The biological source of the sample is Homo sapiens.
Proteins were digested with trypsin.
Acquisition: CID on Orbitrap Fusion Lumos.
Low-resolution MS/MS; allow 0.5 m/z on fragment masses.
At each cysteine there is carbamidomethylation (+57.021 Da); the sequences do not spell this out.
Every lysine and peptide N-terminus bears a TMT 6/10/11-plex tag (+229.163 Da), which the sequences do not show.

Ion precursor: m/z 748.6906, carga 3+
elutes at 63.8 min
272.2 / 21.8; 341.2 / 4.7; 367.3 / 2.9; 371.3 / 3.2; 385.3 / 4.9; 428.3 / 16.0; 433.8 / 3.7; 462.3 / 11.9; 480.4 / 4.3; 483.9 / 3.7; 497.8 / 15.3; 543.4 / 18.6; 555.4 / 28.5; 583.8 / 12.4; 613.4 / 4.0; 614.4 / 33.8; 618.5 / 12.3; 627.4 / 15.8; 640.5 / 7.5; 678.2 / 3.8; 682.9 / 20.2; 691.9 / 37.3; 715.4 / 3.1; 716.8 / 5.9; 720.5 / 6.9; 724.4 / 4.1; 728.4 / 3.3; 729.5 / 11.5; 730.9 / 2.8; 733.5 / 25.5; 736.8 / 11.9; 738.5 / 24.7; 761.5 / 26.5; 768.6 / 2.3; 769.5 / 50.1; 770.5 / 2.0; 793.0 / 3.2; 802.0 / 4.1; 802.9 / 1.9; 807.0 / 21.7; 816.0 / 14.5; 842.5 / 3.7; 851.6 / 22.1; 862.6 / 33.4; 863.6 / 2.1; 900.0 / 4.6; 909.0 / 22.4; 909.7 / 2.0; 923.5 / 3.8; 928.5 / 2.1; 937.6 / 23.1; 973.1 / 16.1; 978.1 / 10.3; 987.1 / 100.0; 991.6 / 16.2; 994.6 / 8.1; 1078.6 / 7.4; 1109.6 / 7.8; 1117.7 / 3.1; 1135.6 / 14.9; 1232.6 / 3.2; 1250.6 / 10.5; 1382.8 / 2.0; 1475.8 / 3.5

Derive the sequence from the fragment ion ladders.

With m/z 748.6906 and charge 3+, the precursor has a neutral mass of 2243.050 Da.

y series | from C-terminus | start H2O + H+ (19.018):
y2 272.2: +253.2 = a gap that may be P + R (this step gives no order)
y3 371.3: +99.1 = V
y4 428.3: +57.0 = G
y5 543.4: +115.1 = D
y6 614.4: +71.0 = A
y7 761.5: +147.1 = F
y8 862.6: +101.1 = T
y9 991.6: +129.0 = E
y10 1078.6: +87.0 = S
y11 1135.6: +57.0 = G
y12 1250.6: +115.0 = D
y? 1475.8: +225.2 = a gap that may be P + Q (this step gives no order)
From the last y ion to the intact peptide (MH+): 768.3 = unidentified residues

b ladder from the N-terminus, baseline proton = 1.007:
b1 367.3: +366.3 = H with the terminal +229.16
b2 480.4: +113.1 = L/I
b3 640.5: +160.1 = C(+57.02)
b4 769.5: +129.0 = E
b6 923.5: +154.0 = a gap that may be G + P (this step gives no order)
b7 994.6: +71.1 = A
b8 1109.6: +115.0 = D
b? 1382.8: +273.2 = a gap that may be C(+57.02) + L/I, or S + W (this step gives no order)

Sequence with mass gaps: HLCE<gap 154.0>ADGSETFADGV<gap 253.2>. Any L could be I.

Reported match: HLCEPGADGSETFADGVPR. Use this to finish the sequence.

Gap 154.0 -> PG (154.074)
Gap 253.2 -> PR (253.154)
Its calculated mass is 2243.048 Da, and the precursor gives 2243.050.

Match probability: 99%
Marked peaks:
- 272.2: y2
- 367.3: b1
- 371.3: y3
- 385.3: b4 2+
- 428.3: y4
- 433.8: b5 2+
- 462.3: b6 2+ or b2-H2O
- 480.4: b2
- 497.8: b7 2+
- 543.4: y5
- 555.4: b8 2+
- 583.8: b9 2+
- 614.4: y6
- 618.5: b10-H2O 2+
- 627.4: b10 2+
- 640.5: b3
- 682.9: b11-H2O 2+
- 691.9: b11 2+
- 729.5: y15-H2O 2+
- 733.5: b12-H2O 2+
- 738.5: y15 2+
- 761.5: y7
- 769.5: b4
- 770.5: b4 13C
- 807.0: b13-H2O 2+
- 816.0: b13 2+
- 842.5: b14-H2O 2+
- 851.6: b14 2+
- 862.6: y8
- 863.6: y8 13C
- 900.0: b15-H2O 2+
- 909.0: b15 2+
- 923.5: b6
- 928.5: b16-H2O 2+
- 937.6: b16 2+
- 978.1: b17-H2O 2+
- 987.1: b17 2+
- 991.6: y9
- 994.6: b7
- 1078.6: y10
- 1109.6: b8
- 1117.7: y11-H2O
- 1135.6: y11
- 1232.6: y12-H2O
- 1250.6: y12
- 1382.8: b11
- 1475.8: y15